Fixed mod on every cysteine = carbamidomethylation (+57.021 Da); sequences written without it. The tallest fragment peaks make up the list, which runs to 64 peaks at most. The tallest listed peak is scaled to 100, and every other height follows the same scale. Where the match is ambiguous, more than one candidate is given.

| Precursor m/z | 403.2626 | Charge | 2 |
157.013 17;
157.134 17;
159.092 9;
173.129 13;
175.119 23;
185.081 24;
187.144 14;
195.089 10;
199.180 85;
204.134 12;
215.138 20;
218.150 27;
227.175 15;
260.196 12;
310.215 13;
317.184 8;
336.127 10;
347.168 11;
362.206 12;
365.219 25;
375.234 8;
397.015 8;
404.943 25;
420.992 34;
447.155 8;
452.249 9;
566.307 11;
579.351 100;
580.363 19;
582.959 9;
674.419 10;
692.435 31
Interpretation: LLTLFAK, probability 95%
Mods: none
Explained intensity: 54%
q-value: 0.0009
From protein: Type IV pilus assembly protein TapB (tapB, O67782)
Species: Aquifex aeolicus
Neutral mass: 804.511 Da
Stretches of unproven order: T3-L4, A6-K7
Ion assignments:
* 187.144 = int(LT-CO)
* 199.180 = a2+
* 215.138 = int(LT)
* 218.150 = y2+
* 227.175 = b2+
* 310.215 = b3-H2O+
* 362.206 = int(TLF)
* 365.219 = y3+
* 579.351 = y5+
* 674.419 = y6-H2O+
* 692.435 = y6+

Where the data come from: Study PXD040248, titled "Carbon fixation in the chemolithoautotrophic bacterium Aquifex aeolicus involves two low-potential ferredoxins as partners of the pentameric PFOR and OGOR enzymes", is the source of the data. The sample analysed here came from Aquifex aeolicus. Experimental condition: strain: VF5; material: cells; medium: SME mineral medium with thiosulfate under H2/CO2; time: late exponential phase; extract: total protein extract (5% SDS), S-Trap digestion. Proteins were proteolysed with trypsin. The peptide ions were fragmented by HCD; the mass spectrometer was Q Exactive.